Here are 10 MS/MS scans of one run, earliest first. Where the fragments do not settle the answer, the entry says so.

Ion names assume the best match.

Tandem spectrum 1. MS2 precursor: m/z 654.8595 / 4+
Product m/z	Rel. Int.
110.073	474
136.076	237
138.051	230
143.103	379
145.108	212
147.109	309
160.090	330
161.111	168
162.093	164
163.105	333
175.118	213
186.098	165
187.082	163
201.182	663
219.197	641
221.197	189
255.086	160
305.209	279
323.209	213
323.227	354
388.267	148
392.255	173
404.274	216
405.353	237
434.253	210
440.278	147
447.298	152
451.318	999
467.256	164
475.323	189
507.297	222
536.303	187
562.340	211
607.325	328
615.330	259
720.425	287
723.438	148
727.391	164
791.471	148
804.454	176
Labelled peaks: no ion series assigned
Proposed peptide: unidentified

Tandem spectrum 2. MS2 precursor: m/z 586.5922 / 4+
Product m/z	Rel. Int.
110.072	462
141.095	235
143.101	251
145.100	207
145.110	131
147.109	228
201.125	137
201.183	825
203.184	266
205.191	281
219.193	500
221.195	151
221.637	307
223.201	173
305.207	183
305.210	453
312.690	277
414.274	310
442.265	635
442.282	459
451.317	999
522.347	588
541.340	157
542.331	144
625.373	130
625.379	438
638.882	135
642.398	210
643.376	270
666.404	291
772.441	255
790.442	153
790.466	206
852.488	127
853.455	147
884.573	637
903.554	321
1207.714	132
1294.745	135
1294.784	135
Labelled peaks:
451.317 y1
522.347 y2
884.573 b2
1207.714 b5
1294.745 b6
305.210 cleaved tag
Proposed peptide: (+304.21)-FK(+304.21)PPESVQASAAAK(+304.21) 80%

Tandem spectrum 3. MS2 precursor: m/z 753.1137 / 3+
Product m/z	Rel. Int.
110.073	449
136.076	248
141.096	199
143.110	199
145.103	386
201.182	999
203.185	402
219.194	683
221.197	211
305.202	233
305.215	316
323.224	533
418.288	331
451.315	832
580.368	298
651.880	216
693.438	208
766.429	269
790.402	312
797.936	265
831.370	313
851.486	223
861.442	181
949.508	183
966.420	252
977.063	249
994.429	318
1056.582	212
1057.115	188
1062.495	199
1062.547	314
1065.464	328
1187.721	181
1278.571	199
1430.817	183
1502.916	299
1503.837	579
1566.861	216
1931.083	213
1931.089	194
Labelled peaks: no ion series assigned
Proposed peptide: no confident match

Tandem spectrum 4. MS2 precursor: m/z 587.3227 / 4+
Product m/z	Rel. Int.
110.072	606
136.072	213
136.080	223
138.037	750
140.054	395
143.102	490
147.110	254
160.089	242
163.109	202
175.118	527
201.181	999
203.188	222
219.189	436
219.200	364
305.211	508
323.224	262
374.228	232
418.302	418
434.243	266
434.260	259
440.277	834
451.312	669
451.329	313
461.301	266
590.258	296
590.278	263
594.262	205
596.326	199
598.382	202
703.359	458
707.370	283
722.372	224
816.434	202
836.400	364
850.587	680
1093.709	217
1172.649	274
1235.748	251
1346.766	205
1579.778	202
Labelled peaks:
175.118 y1
1346.766 y9
434.260 b1
707.370 b3
305.211 cleaved tag
Proposed peptide: (+304.21)-EC(+57.02)LVPPPDGYK(+304.21)PPIR 30%

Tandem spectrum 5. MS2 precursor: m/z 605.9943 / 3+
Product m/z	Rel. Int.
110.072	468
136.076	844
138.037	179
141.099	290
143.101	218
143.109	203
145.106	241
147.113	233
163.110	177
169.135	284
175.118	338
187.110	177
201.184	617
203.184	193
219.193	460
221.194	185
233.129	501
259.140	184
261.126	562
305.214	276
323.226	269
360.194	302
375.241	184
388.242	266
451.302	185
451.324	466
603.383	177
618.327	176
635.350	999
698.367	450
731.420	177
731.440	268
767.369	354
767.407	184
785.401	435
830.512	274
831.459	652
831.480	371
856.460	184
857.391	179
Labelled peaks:
175.118 y1
375.241 y3
635.350 y5
831.480 y7
698.367 b3
785.401 b4
259.140 y2-17
618.327 y5-17
360.194 VPY internal
136.076 imm. Y
305.214 cleaved tag
Proposed peptide: (+304.21)-TYESVTPVPYVTR 80%

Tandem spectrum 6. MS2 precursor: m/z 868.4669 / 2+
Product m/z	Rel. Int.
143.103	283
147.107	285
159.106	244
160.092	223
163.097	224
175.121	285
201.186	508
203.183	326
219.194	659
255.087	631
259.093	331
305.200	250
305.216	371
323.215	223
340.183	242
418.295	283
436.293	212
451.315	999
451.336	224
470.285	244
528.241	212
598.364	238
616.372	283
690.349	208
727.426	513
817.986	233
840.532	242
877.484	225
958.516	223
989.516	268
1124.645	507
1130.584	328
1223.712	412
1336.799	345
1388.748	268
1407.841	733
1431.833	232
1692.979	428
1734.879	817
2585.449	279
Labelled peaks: no ion series assigned
Proposed peptide: none found

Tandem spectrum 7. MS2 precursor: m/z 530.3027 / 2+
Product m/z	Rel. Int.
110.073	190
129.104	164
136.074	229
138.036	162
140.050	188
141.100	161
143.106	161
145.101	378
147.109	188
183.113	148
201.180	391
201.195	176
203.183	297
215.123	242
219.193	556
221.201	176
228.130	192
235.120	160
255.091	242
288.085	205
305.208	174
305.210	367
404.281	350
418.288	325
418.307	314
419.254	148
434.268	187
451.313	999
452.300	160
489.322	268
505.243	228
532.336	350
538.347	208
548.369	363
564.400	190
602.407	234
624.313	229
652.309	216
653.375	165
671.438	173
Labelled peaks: no ion series assigned
Proposed peptide: unknown

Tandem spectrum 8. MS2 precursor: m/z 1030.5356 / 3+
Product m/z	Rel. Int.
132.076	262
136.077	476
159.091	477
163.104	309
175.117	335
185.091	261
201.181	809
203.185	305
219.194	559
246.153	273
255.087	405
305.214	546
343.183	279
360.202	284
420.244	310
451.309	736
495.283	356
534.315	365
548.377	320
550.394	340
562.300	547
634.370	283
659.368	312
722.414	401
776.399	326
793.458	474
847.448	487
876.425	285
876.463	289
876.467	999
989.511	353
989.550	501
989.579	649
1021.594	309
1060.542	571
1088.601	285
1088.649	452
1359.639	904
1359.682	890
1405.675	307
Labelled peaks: no ion series assigned
Proposed peptide: unidentified

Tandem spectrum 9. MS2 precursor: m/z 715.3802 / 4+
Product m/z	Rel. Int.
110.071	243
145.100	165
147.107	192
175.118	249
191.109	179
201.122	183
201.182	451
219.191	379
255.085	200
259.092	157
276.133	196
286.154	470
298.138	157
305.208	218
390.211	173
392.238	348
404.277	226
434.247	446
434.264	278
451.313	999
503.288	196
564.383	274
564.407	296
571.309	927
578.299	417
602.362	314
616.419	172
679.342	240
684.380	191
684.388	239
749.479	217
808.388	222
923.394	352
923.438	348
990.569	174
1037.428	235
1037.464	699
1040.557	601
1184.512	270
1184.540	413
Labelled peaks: no ion series assigned
Proposed peptide: unassigned

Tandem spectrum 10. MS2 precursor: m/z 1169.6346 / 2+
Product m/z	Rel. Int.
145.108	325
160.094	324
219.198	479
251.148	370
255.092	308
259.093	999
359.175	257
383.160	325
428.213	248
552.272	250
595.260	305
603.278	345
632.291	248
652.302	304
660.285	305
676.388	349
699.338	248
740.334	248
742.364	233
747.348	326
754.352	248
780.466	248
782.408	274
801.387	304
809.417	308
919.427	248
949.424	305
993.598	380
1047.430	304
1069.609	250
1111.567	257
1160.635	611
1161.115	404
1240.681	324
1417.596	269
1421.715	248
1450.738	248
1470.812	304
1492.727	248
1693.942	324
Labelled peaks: no ion series assigned
Proposed peptide: unassigned

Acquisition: The sample analysed here came from Arachis hypogaea. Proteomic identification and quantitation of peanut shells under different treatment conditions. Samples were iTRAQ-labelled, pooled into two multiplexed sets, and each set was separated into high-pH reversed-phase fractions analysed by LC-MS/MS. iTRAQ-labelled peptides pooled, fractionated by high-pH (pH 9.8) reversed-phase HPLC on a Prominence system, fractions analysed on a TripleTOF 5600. Sample conditions: run type: fraction series; material: shell; extract: high-pH reversed-phase peptide fraction; itraq channels: mixed treatment conditions. The proteins were cleaved with trypsin. The spectra were recorded on TripleTOF 5600.